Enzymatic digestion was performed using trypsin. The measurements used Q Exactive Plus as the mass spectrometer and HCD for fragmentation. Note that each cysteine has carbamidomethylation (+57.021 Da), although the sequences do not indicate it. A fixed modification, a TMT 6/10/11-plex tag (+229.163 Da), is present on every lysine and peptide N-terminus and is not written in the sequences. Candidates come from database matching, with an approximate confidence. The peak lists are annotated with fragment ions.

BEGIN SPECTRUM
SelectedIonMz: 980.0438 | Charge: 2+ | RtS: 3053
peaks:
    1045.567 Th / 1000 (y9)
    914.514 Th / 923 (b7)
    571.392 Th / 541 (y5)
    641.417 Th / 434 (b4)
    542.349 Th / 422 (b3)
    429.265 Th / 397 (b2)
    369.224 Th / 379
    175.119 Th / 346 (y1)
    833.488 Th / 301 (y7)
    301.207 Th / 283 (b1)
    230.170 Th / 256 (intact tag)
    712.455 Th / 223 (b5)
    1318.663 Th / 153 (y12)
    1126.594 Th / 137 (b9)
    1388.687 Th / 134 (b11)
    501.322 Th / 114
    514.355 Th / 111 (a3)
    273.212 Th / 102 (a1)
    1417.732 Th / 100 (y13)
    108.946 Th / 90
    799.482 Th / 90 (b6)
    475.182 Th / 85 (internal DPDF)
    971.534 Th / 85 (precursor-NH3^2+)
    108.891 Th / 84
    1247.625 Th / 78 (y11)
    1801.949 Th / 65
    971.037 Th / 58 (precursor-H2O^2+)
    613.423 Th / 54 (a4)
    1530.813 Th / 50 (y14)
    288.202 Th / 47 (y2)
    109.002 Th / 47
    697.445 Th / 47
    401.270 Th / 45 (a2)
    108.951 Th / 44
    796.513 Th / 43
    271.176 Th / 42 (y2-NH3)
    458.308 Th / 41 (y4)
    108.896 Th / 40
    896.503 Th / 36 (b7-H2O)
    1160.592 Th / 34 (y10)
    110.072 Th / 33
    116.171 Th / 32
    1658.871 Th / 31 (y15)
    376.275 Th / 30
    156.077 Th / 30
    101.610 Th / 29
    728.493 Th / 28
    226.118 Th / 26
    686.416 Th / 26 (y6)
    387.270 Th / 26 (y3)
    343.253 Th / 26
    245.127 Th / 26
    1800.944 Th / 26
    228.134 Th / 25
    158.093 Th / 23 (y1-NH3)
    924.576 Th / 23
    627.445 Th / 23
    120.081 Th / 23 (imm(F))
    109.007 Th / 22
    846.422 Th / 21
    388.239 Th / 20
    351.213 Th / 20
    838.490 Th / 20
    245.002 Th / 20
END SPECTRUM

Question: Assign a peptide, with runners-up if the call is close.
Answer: AQLVASDPDFDIAVLR (confidence 99%)

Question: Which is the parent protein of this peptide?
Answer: PDZ domain-containing protein (DQK91_19630, A0A6P1ZAZ1), residues 138 to 153.